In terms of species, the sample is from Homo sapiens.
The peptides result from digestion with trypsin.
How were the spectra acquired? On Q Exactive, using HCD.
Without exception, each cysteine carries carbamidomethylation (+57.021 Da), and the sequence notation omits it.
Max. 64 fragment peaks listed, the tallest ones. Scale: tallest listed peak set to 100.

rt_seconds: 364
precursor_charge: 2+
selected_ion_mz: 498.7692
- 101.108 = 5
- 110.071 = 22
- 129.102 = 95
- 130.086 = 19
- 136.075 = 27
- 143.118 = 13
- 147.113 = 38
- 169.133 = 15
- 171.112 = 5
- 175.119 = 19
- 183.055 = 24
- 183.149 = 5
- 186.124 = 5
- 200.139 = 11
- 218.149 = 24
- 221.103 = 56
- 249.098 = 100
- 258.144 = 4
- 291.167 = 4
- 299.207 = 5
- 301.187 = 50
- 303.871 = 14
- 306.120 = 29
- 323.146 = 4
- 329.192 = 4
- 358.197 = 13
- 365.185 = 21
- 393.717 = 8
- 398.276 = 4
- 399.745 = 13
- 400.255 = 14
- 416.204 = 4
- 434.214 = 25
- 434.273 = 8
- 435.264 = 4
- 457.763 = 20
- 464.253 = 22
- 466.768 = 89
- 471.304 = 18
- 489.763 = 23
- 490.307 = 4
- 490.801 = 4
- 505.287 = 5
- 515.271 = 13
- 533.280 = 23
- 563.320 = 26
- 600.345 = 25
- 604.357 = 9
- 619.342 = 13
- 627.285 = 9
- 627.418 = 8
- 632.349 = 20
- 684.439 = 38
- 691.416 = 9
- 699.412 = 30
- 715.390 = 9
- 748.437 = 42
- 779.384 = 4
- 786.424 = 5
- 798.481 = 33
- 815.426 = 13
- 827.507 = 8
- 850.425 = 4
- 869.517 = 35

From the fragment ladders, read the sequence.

A neutral mass of 995.524 Da follows from the precursor at m/z 498.7692 with charge 2+.

From a start of water plus a proton (19.018), the y ions read from the C-terminal end:
y1 147.113: +128.095 = K
y2 218.149: +71.036 = A
y3 365.185: +147.036 = M(+15.99)
y4 464.253: +99.068 = V
y5 563.320: +99.067 = V
y6 691.416: +128.096 = K
y7 748.437: +57.021 = G
From: last y ion; to: whole peptide (MH+); difference: 248.09 = tentatively M(+15.99) + T, order unknown

b series | from N-terminus | start H+ (1.007):
b2 249.098: +248.091 = tentatively M(+15.99) + T, order unknown
b3 306.120: +57.022 = G
b4 434.214: +128.094 = K
b5 533.280: +99.066 = V
b6 632.349: +99.069 = V
b7 779.384: +147.035 = M(+15.99)
b8 850.425: +71.041 = A
From: last b ion; to: whole peptide (MH+ - H2O); difference: 128.10 = K

That gives [248.091 Da]GKVVM[Oxidation]AK; these steps do not settle the rest.

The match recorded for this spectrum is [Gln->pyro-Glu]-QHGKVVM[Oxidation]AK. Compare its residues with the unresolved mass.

Gap 248.091 -> [Gln->pyro-Glu]-QH (248.091)
Calculated mass 995.522 Da; observed 995.524 Da.

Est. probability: 0.99
Peak identities: 101.11 imm K, 110.07 imm H, 129.10 y(1)-H2O, 130.09 y(1)-NH3, 147.11 y(1), 186.12 int(GK), 200.14 y(2)-H2O, 218.15 y(2), 221.10 a(2), 249.10 b(2), 301.19 y(3)-CH4SO, 306.12 b(3), 365.19 y(3), 400.26 y(4)-CH4SO, 416.20 b(4)-H2O, 434.21 b(4), 464.25 y(4), 466.77 p-CH4SO++, 489.76 p-H2O++, 505.29 a(5), 515.27 b(5)-H2O, 533.28 b(5), 563.32 y(5), 604.36 a(6), 627.42 y(6)-CH4SO, 632.35 b(6), 684.44 y(7)-CH4SO, 691.42 y(6), 715.39 b(7)-CH4SO, 748.44 y(7), 779.38 b(7), 786.42 b(8)-CH4SO, 850.43 b(8)